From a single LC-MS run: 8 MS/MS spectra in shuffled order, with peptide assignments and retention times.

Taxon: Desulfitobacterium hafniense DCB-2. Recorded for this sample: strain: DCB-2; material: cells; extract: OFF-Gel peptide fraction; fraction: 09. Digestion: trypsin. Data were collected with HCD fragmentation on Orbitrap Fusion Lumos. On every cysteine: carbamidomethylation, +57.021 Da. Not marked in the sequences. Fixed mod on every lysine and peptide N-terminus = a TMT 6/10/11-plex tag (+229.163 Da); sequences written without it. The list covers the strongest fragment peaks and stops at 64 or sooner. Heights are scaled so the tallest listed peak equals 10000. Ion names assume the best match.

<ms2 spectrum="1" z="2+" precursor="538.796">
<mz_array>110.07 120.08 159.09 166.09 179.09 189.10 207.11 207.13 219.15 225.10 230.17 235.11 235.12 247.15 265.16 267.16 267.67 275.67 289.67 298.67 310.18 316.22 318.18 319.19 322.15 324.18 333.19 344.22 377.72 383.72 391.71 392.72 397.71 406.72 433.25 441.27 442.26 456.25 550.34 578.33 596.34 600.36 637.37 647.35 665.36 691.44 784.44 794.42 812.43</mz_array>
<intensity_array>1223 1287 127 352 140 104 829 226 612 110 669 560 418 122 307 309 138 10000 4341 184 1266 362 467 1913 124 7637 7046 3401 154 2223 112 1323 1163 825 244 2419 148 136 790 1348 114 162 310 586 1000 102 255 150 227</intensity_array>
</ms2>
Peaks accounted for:
ion	m/z
y1 +F	166.09
y2 +V	265.16
b1 +N	344.22
b2 +P	441.27
b3 +H	578.33
b4 +S	665.36
b4 2+	333.19
b5 +F	812.43
b5 2+	406.72
b6 2+ +V	456.25
y2-H2O	247.15
b4-H2O	647.35
b4-H2O 2+	324.18
b5-H2O	794.42
b5-H2O 2+	397.71
a1	316.22
a3	550.34
a4	637.37
a5	784.44
SF-CO internal	207.11
PH-CO internal	207.13
HS internal	225.10
SF internal	235.11
PH internal	235.12
PHS internal	322.15
imm. H	110.07
imm. F	120.08
tag ion	230.17
Match: NPHSFVF - 0.98
RT: 84.0 min

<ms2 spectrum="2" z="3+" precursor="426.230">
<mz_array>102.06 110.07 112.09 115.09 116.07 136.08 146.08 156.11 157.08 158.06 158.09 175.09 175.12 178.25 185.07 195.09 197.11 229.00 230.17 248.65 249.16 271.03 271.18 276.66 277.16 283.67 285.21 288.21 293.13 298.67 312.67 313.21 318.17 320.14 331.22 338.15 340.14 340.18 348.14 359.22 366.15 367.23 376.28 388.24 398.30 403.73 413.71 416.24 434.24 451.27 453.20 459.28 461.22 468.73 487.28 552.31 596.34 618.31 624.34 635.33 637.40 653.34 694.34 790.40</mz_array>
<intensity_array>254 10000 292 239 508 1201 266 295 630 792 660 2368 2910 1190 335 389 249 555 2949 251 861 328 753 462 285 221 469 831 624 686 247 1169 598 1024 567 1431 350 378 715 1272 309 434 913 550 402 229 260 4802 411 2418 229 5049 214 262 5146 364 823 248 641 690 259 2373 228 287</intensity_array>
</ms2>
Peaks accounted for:
ion	m/z
y1 +R	175.12
y2 +L	288.21
y3 +Y	451.27
y4 +W[Oxidation]	653.34
y5 +H	790.40
b1 +E	359.22
b2 +G	416.24
b3 +A	487.28
b4 +H	624.34
b4 2+	312.67
b5 2+ +W[Oxidation]	413.71
y1-NH3	158.09
y2-NH3	271.18
y3-NH3	434.24
y4-H2O	635.33
a1	331.22
a2	388.24
a3	459.28
a4	596.34
YL-CO internal	249.16
YL internal	277.16
W[Oxidation]Y-CO internal	338.15
HW[Oxidation] internal	340.14
W[Oxidation]Y internal	366.15
imm. E	102.06
imm. H	110.07
imm. R-NH3	112.09
imm. Y	136.08
tag ion	230.17
Match: EGAHW[Oxidation]YLR - 0.90
RT: 58.8 min

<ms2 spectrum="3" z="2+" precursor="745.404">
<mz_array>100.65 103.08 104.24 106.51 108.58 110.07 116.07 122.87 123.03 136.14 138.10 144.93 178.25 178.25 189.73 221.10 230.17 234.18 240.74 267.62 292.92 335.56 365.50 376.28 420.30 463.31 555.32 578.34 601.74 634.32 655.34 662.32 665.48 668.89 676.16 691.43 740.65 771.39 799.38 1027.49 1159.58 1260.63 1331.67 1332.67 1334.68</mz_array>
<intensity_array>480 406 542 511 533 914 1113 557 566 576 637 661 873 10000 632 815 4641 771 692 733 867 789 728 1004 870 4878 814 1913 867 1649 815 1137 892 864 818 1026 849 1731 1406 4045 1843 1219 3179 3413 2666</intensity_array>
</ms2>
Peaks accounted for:
ion	m/z
y1 +K	376.28
y2 +S	463.31
y3 +D	578.34
y4 +L	691.43
y9	1159.58
b5	662.32
b6 +H	799.38
b8 +LD	1027.49
a5	634.32
a6	771.39
imm. H	110.07
tag ion	230.17
Match: TGGGCHLDSK - 0.99
RT: 49.3 min

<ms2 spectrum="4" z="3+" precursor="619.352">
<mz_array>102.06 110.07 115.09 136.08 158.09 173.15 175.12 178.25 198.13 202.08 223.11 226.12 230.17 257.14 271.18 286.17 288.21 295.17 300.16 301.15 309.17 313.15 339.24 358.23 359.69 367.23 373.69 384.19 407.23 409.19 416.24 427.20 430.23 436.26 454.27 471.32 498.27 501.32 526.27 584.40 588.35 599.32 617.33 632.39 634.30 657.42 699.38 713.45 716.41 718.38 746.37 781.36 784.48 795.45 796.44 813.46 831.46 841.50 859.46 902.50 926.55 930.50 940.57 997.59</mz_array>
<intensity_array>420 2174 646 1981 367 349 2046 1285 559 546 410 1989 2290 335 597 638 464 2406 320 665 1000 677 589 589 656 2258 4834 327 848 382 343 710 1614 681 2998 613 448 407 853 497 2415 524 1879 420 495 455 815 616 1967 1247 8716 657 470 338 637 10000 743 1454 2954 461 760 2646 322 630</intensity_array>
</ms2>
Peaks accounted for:
ion	m/z
y1 +R	175.12
y2 +I	288.21
y4 +NV	501.32
y5 +S	588.35
y6 +Q	716.41
y7 +P	813.46
y7 2+	407.23
y8 +L	926.55
y9 +A	997.59
b1 +H	367.23
b2 +S	454.27
b3 +Y	617.33
b3 2+	309.17
b4 +E	746.37
b4 2+	373.69
b5 +L	859.46
b5 2+	430.23
b6 +A	930.50
y1-NH3	158.09
y2-NH3	271.18
y5-NH3 2+	286.17
y6-NH3	699.38
y7-H2O	795.45
y7-NH3	796.44
b2-H2O	436.26
b3-H2O	599.32
b3-H2O 2+	300.16
a1	339.24
a4	718.38
a5	831.46
a6	902.50
PQ-CO internal	198.13
SN internal	202.08
PQ internal	226.12
SNV internal	301.15
PQS internal	313.15
PQSN internal	427.20
PQSNV internal	526.27
imm. E	102.06
imm. H	110.07
imm. Y	136.08
tag ion	230.17
Match: HSYELALPQSNVIR - 0.99
RT: 80.8 min

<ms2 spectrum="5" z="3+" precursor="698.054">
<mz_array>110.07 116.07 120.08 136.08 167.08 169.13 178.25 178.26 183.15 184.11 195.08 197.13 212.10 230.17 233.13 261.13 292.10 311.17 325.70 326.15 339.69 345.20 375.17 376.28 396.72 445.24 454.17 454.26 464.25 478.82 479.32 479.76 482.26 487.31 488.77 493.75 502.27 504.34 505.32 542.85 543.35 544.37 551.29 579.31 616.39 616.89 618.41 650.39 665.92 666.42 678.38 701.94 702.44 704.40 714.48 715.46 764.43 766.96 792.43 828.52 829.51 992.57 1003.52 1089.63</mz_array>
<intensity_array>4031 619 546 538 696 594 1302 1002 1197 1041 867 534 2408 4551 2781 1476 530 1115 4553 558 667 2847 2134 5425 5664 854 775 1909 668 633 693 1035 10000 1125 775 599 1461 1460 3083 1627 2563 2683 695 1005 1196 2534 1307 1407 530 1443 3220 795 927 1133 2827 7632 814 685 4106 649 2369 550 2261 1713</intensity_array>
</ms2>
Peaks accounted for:
ion	m/z
y1 +K	376.28
y2 +Q[Deamidated]	505.32
y3 +L	618.41
y4 +P	715.46
y5 +N	829.51
y6 +Y	992.57
y7 +P	1089.63
b1 +D	345.20
b2 +H	482.26
b3 +P	579.31
b4 +V	678.38
b4 2+	339.69
b5 +N	792.43
b5 2+	396.72
b6 2+ +P	445.24
b7 +N	1003.52
b7 2+	502.27
y2-H2O	487.31
b2-H2O	464.25
b7-NH3 2+	493.75
a2	454.26
a4	650.39
a5	764.43
PV-CO internal	169.13
NP-CO internal	184.11
PV internal	197.13
NP internal	212.10
PY-CO internal	233.13
PY internal	261.13
PVN internal	311.17
NPN internal	326.15
NPY internal	375.17
imm. H	110.07
imm. Y	136.08
tag ion	230.17
Match: DHPVNPNPYNPLQ[Deamidated]K - 0.95
RT: 75.9 min

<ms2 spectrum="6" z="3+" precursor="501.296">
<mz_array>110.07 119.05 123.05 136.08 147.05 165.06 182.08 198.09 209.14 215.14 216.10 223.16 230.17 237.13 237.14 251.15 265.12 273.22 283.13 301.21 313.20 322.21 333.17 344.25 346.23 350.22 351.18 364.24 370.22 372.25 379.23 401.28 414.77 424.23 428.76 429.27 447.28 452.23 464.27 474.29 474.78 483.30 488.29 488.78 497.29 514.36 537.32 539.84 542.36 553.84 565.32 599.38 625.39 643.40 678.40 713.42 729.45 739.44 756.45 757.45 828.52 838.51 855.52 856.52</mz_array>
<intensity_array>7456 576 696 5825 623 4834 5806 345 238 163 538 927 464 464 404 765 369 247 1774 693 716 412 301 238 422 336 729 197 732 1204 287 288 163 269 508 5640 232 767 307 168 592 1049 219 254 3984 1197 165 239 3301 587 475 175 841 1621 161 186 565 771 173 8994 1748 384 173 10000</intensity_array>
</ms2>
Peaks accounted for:
ion	m/z
y1 +Y	182.08
y2 +T	283.13
b1 +A	301.21
b2 +A	372.25
b3 +G	429.27
b4 +I	542.36
b5 +T	643.40
b6 +N	757.45
b7 +V	856.52
b8 2+ +H	497.29
b9 2+ +I	553.84
y2-H2O	265.12
b5-H2O	625.39
b6-H2O	739.44
b7-H2O	838.51
b8-H2O 2+	488.29
b8-NH3 2+	488.78
a1	273.22
a2	344.25
a3	401.28
a4	514.36
a6	729.45
a7	828.52
TN-H2O internal	198.09
VH-CO internal	209.14
IT internal	215.14
TN internal	216.10
HI-CO internal	223.16
VH internal	237.14
HI internal	251.15
VHI internal	350.22
NVH internal	351.18
HII internal	364.24
TNVH internal	452.23
NVHI internal	464.27
imm. H	110.07
imm. Y	136.08
tag ion	230.17
Match: AAGITNVHIITY - 0.99
RT: 91.8 min

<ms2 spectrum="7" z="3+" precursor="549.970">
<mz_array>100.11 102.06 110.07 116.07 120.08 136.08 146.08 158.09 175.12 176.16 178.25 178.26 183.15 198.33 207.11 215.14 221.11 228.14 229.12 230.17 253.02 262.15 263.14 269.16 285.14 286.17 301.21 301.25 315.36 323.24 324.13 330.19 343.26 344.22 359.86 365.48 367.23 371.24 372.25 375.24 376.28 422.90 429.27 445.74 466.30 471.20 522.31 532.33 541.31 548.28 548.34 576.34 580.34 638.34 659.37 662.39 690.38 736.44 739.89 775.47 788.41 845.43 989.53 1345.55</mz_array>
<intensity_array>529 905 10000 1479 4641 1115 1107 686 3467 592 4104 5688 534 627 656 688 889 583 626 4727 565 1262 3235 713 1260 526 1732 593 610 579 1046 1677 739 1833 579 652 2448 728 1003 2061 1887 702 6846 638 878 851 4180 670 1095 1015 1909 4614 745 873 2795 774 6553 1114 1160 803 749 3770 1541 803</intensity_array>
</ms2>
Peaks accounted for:
ion	m/z
y1 +R	175.12
y2 +S	262.15
y3 +L	375.24
y4 +F	522.31
y5 +H	659.37
y5 2+	330.19
y6 +E	788.41
y7 +G	845.43
b1 +A	301.21
b2 +A	372.25
b3 +G	429.27
b4 +F	576.34
b5 +N	690.38
b8 +LGE	989.53
y1-NH3	158.09
a4	548.34
a5	662.39
NL internal	228.14
HF internal	285.14
GEH internal	324.13
GEHF internal	471.20
imm. E	102.06
imm. H	110.07
imm. F	120.08
tag ion	230.17
Match: AAGFNLGEHFLSR - 0.99
RT: 88.8 min

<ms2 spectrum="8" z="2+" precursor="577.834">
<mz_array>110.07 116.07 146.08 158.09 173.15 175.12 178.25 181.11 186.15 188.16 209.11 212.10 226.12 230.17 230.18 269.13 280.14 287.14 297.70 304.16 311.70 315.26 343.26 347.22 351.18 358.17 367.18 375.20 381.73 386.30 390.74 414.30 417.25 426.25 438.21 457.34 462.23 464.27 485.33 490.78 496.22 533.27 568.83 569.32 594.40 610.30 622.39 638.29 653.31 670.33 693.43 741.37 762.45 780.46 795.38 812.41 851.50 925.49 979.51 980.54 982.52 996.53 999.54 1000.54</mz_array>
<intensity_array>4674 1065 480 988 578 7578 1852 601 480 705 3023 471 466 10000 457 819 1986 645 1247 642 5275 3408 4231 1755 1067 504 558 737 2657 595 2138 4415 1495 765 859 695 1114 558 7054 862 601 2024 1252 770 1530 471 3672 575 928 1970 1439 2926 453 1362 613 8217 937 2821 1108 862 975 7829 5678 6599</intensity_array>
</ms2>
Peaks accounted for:
ion	m/z
y1 +R	175.12
y2 +E	304.16
y3 +A	375.20
y4 +S	462.23
y5 +A	533.27
y6 +H	670.33
y7 +A	741.37
y8 +A	812.41
b1 +I	343.26
b2 +A	414.30
b3 +A	485.33
b4 +H	622.39
b4 2+	311.70
b5 +A	693.43
b5 2+	347.22
b6 +S	780.46
b6 2+	390.74
b7 +A	851.50
b7 2+	426.25
b8 +E	980.54
b8 2+	490.78
y1-NH3	158.09
y2-NH3	287.14
y3-NH3	358.17
y6-NH3	653.31
y8-NH3	795.38
b6-H2O	762.45
b6-H2O 2+	381.73
b7-H2O 2+	417.25
a1	315.26
a2	386.30
a3	457.34
a4	594.40
p-H2O 2+	568.83
p-NH3 2+	569.32
AH-CO internal	181.11
AH internal	209.11
AAH internal	280.14
AAHA internal	351.18
AHAS internal	367.18
imm. H	110.07
tag ion	230.17
Match: IAAHASAER - 0.99
RT: 43.1 min